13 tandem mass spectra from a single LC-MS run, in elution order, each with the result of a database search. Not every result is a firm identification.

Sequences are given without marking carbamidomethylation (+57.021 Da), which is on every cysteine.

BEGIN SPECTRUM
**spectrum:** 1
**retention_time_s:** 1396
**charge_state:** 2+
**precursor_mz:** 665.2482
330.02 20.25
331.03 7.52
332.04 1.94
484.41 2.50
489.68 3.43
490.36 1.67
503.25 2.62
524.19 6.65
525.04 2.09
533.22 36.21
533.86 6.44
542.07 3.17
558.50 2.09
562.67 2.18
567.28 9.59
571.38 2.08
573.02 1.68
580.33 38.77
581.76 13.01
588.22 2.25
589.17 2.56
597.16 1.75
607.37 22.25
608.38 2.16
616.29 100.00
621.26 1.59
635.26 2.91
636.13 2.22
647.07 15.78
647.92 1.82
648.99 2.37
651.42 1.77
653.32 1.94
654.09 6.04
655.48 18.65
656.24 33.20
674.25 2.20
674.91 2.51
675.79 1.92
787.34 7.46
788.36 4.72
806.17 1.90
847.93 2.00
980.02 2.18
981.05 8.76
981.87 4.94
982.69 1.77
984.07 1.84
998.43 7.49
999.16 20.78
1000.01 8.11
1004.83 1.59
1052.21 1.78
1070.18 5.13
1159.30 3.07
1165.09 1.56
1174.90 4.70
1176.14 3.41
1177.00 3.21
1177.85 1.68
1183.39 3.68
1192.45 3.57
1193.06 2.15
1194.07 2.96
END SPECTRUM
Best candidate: S(ph)PSHS(ph)GNAGDLK, probability 0.60 / SPS(ph)HS(ph)GNAGDLK, probability 0.25 / S(ph)PS(ph)HSGNAGDLK, probability 0.10
Protein match: Protein bicaudal C homolog 1 (Bicc1, Q99MQ1) | Location: 635-646 | Species: Mus musculus
Peak assignments for the leading candidate:
484.41	y10-H3PO4^2
489.68	y9^2
503.25	y5
533.22	y10^2
581.76	y11^2
616.29	precursor-H3PO4^2
674.25	y7
1070.18	b10
1183.39	b11

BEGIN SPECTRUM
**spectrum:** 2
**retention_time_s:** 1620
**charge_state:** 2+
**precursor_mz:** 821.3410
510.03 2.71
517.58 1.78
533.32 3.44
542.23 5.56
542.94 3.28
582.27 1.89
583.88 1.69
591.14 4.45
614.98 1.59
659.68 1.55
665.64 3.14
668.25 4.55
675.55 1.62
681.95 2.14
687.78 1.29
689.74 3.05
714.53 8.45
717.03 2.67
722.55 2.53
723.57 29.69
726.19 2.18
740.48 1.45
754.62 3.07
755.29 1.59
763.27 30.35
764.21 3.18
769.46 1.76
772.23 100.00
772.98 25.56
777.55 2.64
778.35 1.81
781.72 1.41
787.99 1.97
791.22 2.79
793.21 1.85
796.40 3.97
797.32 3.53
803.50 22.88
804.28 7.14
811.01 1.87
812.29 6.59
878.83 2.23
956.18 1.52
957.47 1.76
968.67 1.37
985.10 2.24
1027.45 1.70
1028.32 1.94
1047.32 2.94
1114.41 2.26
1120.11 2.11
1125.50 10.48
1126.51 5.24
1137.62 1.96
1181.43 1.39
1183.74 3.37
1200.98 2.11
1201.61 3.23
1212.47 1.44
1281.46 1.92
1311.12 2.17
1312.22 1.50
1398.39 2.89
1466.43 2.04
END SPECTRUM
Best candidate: APSSSSPGS(ph)PMASSPSK, probability 0.95
Precursor mass error: -4.8 ppm | Bonds covered: 1 of 16 | Protein match: Golgi-specific brefeldin A-resistance guanine nucleotide exchange factor 1 (Gbf1, Q6DFZ1) | Location: 1778-1794 | Species: Mus musculus
Peak assignments:
772.23	precursor-H3PO4^2
1027.45	y11-H3PO4
1114.41	y12-H3PO4
1125.50	y11
1201.61	y13-H3PO4

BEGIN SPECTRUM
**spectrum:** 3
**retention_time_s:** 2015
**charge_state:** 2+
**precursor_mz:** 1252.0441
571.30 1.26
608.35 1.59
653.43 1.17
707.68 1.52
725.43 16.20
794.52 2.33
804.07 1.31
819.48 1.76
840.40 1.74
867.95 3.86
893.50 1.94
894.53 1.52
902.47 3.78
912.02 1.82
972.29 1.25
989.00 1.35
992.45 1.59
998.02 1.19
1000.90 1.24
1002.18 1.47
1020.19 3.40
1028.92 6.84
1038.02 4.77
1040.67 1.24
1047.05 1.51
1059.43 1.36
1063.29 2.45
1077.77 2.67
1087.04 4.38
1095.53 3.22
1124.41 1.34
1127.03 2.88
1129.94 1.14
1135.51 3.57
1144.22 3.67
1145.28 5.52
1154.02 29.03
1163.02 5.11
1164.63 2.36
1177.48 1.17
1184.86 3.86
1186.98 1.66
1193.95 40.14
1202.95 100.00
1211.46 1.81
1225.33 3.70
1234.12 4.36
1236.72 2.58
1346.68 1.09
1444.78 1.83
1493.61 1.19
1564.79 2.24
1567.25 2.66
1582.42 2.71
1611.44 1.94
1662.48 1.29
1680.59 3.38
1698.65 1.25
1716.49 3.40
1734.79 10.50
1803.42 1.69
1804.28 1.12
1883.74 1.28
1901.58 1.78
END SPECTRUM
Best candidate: SQDATVS(ph)PGSEQSEKS(ph)PGPIVSR, probability 0.90
Precursor mass error: +2.4 ppm | Bonds covered: 4 of 22 | Protein match: Zinc finger C3HC-type protein 1 (Zc3hc1, Q80YV2) | Location: 328-350 | Species: Mus musculus
Peak assignments:
725.43	y7
794.52	y8-H3PO4
867.95	y16^2
902.47	y17-H3PO4^2
1038.02	y20-H3PO4^2
1087.04	y20^2
1095.53	y21-H3PO4^2
1135.51	y21-H2O^2
1202.95	precursor-H3PO4^2
1236.72	y11
1680.59	b16-H3PO4
1734.79	y16

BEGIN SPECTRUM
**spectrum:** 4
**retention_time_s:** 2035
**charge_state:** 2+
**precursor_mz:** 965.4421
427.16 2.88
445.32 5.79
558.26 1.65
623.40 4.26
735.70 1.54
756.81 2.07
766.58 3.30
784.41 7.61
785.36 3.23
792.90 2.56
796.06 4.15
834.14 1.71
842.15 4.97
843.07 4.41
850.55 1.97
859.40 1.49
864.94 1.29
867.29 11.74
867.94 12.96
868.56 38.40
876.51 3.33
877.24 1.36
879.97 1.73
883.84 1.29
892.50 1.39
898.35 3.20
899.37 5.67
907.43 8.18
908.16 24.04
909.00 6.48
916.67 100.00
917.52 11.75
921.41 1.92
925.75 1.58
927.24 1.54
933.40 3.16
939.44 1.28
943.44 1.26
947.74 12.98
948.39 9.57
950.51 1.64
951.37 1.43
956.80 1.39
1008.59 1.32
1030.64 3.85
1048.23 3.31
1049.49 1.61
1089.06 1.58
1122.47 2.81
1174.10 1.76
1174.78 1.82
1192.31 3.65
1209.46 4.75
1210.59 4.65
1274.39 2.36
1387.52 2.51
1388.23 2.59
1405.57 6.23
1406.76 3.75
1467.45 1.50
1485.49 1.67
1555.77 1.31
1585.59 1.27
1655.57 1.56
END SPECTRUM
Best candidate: TQQS(ph)PVSNGS(ph)PELGIKK, probability 0.75 / T(ph)QQSPVSNGS(ph)PELGIKK, probability 0.25
Protein match: ETS-related transcription factor Elf-2 (Elf2, Q9JHC9) | Location: 182-198 | Species: Mus musculus
Peak assignments for the leading candidate:
445.32	y4
623.40	b6-H3PO4
766.58	y7-H2O
784.41	y7
785.36	y7 13C
916.67	precursor-H3PO4^2
933.40	y8-H2O
1048.23	b10-H3PO4
1122.47	y10
1209.46	y11
1274.39	b12-H3PO4
1405.57	y13
1406.76	y13 13C

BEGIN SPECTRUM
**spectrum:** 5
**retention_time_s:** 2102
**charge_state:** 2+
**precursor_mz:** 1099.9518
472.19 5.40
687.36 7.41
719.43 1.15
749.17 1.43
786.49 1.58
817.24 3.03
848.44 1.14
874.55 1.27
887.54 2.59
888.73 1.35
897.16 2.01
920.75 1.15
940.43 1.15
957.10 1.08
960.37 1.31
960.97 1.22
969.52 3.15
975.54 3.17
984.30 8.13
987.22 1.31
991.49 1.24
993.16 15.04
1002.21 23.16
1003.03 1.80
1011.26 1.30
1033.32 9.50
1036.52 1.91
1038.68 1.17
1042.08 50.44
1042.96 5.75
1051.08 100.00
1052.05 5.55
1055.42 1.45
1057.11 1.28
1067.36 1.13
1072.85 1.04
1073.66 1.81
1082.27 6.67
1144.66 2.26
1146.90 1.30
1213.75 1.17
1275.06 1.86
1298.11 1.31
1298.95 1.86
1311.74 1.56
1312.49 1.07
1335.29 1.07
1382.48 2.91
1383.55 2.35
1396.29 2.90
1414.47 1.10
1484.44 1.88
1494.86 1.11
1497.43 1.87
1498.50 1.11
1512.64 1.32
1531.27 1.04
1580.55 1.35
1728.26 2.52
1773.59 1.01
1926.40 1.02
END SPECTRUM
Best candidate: FNGSS(ph)EDAS(ph)QETVSKPSLR, probability 0.90 / FNGS(ph)SEDAS(ph)QETVSKPSLR, probability 0.10
Precursor mass error: -1.8 ppm | Bonds covered: 7 of 18 | Protein match: DNA replication licensing factor MCM6 (Mcm6, P97311) | Location: 696-714 | Species: Mus musculus
Peak assignments for the leading candidate:
472.19	y4
687.36	y6
817.24	b7
887.54	y8
888.73	y8 13C
897.16	y15^2
969.52	y17^2
1051.08	precursor-H3PO4^2
1144.66	y10
1382.48	y12
1383.55	y12 13C
1396.29	b12-NH3
1414.47	b13-H3PO4

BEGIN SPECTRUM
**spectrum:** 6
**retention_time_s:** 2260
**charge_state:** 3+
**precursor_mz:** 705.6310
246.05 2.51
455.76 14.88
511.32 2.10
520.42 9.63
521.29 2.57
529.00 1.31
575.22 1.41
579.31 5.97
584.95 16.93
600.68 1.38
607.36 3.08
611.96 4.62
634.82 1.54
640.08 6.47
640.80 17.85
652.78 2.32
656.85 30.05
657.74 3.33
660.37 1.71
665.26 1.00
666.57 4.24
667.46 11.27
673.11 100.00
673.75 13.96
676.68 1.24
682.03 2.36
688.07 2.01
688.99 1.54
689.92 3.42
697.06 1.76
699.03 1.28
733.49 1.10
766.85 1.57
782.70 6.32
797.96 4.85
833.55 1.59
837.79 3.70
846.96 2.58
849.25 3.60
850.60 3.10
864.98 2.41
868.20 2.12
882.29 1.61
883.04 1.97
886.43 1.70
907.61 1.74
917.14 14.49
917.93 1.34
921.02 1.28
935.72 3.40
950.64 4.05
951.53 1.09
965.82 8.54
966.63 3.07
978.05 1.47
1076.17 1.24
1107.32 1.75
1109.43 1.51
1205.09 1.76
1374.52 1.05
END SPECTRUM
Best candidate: ALS(ph)AES(ph)EVEEPARGPGEAR, probability 0.99
Precursor mass error: -0.3 ppm | Bonds covered: 8 of 18
Peak assignments:
246.05	y2
455.76	y9^2
520.42	y10^2
584.95	y11^2
673.11	precursor-H3PO4^3
682.03	y18^3
689.92	y13-H2O^2
782.70	y14^2
797.96	y15-H3PO4^2
837.79	y15-H2O^2
846.96	y15^2
849.25	b8-H3PO4
917.14	y17-H3PO4^2
935.72	b17^2
965.82	y17^2

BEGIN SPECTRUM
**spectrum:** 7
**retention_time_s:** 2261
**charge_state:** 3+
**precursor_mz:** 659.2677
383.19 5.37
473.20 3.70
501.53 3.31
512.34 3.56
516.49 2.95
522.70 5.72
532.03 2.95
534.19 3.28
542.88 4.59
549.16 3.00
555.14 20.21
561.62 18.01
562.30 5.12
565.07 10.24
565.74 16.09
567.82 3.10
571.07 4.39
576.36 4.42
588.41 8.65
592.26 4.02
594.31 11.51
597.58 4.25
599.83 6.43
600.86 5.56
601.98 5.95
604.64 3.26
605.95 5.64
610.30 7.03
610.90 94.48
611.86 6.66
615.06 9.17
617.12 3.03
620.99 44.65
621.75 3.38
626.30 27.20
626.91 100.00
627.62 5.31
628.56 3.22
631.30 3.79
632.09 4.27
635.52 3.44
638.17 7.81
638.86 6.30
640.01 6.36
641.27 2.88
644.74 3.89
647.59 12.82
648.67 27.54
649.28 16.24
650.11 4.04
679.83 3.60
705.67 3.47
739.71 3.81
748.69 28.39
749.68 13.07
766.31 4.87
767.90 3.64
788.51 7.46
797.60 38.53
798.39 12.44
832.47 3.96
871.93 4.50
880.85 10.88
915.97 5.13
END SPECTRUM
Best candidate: TNS(ph)PSIS(ph)PSM(ox)LSNAEHK, probability 0.75 / T(ph)NSPSIS(ph)PSM(ox)LSNAEHK, probability 0.15
Protein match: Ataxin-2 (Atxn2, O70305) | Location: 830-846 | Species: Mus musculus
Peak assignments for the leading candidate:
383.19	b3
565.74	y10^2
626.91	precursor-H3PO4^3
648.67	y11^2
748.69	y13^2 or y14-H3PO4^2
797.60	y14^2
880.85	y15^2

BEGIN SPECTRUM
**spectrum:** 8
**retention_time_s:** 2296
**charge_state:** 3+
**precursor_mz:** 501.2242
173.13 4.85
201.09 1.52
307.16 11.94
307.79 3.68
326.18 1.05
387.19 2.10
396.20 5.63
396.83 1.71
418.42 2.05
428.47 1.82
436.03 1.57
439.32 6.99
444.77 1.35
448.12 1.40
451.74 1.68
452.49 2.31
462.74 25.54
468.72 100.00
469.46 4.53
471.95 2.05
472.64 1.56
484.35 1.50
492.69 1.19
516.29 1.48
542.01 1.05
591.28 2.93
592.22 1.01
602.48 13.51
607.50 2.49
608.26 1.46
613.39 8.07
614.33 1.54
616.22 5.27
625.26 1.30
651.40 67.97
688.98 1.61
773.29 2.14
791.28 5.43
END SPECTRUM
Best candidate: SLSRT(ph)PS(ph)PPPFR, probability 0.60 / SLS(ph)RTPS(ph)PPPFR, probability 0.35
Protein match: Arginine/serine-rich coiled-coil protein 2 (Rsrc2, A2RTL5) | Location: 157-168 | Species: Mus musculus
Peak assignments for the leading candidate:
173.13	a2
307.16	y5^2
396.20	b7-H3PO4^2
439.32	y7^2
468.72	precursor-H3PO4^3
602.48	y10-H3PO4^2
613.39	y5
614.33	y5 13C
651.40	y10^2
791.28	b7-H3PO4

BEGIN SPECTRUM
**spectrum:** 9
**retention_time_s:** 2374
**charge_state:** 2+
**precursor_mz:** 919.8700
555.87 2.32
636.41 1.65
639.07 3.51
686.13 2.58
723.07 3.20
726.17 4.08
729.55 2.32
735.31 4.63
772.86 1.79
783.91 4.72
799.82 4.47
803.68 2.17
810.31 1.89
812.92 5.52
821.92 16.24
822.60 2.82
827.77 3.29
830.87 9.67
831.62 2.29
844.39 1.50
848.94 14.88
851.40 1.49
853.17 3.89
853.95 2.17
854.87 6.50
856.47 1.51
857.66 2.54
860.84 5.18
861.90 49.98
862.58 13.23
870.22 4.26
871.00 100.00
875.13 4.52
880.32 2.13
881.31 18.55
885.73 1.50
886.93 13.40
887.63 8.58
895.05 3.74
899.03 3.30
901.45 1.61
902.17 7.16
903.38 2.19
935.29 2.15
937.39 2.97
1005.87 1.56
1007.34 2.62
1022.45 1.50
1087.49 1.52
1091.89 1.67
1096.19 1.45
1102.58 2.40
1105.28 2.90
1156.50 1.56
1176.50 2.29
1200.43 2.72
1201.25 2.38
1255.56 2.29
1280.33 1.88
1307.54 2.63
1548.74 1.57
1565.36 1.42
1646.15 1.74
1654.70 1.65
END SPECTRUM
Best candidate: GQSPRIS(ph)ETS(ph)AMCVR, probability 0.45 / GQSPRISET(ph)S(ph)AMCVR, probability 0.20 / GQSPRIS(ph)ET(ph)SAMCVR, probability 0.20 / GQS(ph)PRISETS(ph)AMCVR, probability 0.05
Protein match: Synaptonemal complex protein 2 (Sycp2, Q9CUU3) | Location: 1138-1152 | Species: Mus musculus
Peak assignments for the leading candidate:
871.00	precursor-H3PO4^2
1102.58	y9-H3PO4
1105.28	b10-H3PO4
1176.50	b11-H3PO4
1200.43	y9
1201.25	y9 13C
1307.54	b12-H3PO4

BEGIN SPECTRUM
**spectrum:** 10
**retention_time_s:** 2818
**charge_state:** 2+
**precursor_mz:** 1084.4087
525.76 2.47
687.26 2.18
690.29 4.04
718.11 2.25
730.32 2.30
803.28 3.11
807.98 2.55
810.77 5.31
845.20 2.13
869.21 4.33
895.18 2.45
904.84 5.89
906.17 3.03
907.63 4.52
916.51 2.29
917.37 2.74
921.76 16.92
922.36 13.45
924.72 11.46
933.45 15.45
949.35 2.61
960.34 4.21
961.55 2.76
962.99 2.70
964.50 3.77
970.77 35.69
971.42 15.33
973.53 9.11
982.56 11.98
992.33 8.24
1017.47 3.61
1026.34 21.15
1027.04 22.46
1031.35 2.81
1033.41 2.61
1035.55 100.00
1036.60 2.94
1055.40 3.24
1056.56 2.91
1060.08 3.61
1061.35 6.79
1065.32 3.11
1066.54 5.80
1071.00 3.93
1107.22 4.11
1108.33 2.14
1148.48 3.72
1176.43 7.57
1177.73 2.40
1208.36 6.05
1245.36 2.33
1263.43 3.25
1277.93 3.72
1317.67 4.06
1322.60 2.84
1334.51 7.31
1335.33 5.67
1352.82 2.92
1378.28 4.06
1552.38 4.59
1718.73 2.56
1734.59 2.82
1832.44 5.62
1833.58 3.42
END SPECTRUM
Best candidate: LNPYKNDDTDSAS(ph)TDDMW, probability 0.70 / LNPYKNDDTDSAST(ph)DDMW, probability 0.25
Protein match: Protein phosphatase 1A (Ppm1a, P49443) | Location: 365-382 | Species: Mus musculus
Peak assignments for the leading candidate:
730.32	b6
845.20	b7
921.76	y16-H3PO4^2
922.36	y15^2
933.45	b17-H3PO4^2
960.34	b8
970.77	y16^2
973.53	b17-H2O^2
982.56	b17^2
992.33	y8
1033.41	a9
1035.55	precursor-H3PO4^2
1061.35	b9
1107.22	y9
1108.33	y9 13C
1148.48	a10
1176.43	b10
1208.36	y10
1245.36	b11-H2O
1263.43	b11
1334.51	b12
1335.33	b12 13C
1552.38	y13
1734.59	b16-H3PO4
1832.44	b16
1833.58	b16 13C

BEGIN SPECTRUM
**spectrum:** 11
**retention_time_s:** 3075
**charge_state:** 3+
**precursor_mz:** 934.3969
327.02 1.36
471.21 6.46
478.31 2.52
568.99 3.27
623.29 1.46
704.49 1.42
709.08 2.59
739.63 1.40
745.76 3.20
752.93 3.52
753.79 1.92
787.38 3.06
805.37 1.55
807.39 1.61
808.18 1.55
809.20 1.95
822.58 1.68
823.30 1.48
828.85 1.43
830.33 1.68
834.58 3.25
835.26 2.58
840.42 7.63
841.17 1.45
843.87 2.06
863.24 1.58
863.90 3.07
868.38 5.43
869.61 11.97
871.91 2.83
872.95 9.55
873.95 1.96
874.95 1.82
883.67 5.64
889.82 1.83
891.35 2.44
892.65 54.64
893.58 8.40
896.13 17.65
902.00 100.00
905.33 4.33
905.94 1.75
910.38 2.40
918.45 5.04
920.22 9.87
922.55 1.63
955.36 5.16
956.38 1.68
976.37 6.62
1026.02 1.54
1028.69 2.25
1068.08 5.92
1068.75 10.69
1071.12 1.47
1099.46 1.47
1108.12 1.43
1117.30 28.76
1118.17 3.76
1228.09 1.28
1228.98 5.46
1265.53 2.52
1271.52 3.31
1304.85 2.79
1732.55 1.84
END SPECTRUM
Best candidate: SPCGS(ph)PGQS(ph)PPTGYSILSPAHFSGPR, probability 0.40 / S(ph)PCGSPGQS(ph)PPTGYSILSPAHFSGPR, probability 0.40
Peak assignments for the leading candidate:
471.21	b5-H3PO4
568.99	b5
840.42	y24-H3PO4^3
843.87	y16^2
868.38	y8
872.95	y24^3 or y25-H3PO4^3
892.65	y17^2
902.00	precursor-H3PO4^3
905.33	y25^3
918.45	b18-H3PO4^2
920.22	b9-H3PO4
955.36	y9
956.38	y9 13C
976.37	y18^2
1068.08	y21-H3PO4^2
1068.75	y20^2
1117.30	y21^2
1228.98	y23^2
1304.85	b25-H2O^2

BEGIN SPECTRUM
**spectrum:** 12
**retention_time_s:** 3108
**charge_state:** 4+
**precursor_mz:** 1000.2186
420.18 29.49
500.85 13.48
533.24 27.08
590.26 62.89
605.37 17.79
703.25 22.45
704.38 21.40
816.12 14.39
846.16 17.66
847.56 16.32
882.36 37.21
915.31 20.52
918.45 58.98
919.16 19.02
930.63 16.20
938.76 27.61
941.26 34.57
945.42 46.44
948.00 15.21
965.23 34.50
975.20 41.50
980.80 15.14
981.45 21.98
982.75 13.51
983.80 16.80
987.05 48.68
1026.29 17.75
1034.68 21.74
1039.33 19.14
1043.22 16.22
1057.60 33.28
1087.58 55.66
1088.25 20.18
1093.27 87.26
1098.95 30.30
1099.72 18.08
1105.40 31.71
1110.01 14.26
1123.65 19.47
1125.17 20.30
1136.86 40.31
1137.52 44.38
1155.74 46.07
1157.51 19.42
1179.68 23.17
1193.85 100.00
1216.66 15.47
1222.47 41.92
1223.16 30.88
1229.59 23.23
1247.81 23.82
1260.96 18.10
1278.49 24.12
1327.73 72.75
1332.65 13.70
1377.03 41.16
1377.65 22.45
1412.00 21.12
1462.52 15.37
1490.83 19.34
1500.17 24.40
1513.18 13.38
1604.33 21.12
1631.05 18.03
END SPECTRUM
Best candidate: TADVSQMLVCS(ph)PEGEPHSPPEEPVVSTGPTVIGISEGK, probability 0.70 / TADVSQMLVCSPEGEPHS(ph)PPEEPVVSTGPTVIGISEGK, probability 0.20
Protein match: Transcription initiation factor TFIID subunit 7-like (Taf7l, Q9D3R9) | Location: 182-219 | Species: Mus musculus
Peak assignments for the leading candidate:
420.18	y4
500.85	y10^2
533.24	y5
590.26	y6
703.25	y7
945.42	b9
965.23	y28^3
1057.60	y11
1105.40	b10
1157.51	y23^2
1222.47	y24^2
1229.59	b22^2
1278.49	b24-H3PO4^2 or b23^2
1327.73	b24^2
1377.03	b25^2
1490.83	b28-H2O^2

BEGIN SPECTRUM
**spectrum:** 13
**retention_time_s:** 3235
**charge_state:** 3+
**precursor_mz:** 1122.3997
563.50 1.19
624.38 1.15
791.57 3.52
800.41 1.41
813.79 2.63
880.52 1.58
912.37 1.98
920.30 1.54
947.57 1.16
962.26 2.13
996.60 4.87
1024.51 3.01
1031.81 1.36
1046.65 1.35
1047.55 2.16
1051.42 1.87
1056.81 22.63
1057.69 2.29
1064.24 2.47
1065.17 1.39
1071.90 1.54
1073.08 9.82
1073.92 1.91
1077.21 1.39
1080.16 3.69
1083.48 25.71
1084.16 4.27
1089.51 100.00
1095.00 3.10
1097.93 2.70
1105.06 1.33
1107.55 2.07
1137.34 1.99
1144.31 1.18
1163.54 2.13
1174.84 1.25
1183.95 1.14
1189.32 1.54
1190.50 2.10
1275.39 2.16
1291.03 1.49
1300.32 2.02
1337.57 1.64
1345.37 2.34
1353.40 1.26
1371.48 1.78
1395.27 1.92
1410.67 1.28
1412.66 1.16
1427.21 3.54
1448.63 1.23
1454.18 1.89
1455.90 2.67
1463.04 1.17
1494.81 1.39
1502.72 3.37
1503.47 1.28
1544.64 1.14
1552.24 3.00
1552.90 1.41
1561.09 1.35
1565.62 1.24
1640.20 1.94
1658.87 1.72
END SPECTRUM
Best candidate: MEGMDDDAEDRMS(ph)YLTAMGADY(ph)LSCDSR, probability 0.25 / MEGMDDDAEDRMS(ph)YLTAMGADYLS(ph)CDSR, probability 0.25 / MEGMDDDAEDRMSYLT(ph)AMGADY(ph)LSCDSR, probability 0.10 / MEGMDDDAEDRMSYLT(ph)AMGADYLS(ph)CDSR, probability 0.10
Peak assignments for the leading candidate:
791.57	y19^3
1073.08	y27-H2O^3 or y27-NH3^3
1080.16	y18-H3PO4^2
1089.51	precursor-H3PO4^3

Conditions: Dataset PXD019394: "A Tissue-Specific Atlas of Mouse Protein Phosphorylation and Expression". Material from Mus musculus was analysed. Conditions of this sample: run type: fraction series; material: testis; extract: phosphopeptides, SCX-IMAC enrichment; fraction: 5. Proteins were proteolysed with trypsin. Data were collected with CID fragmentation on LTQ Orbitrap. Fragment masses are of low resolution, good to about 0.5 m/z.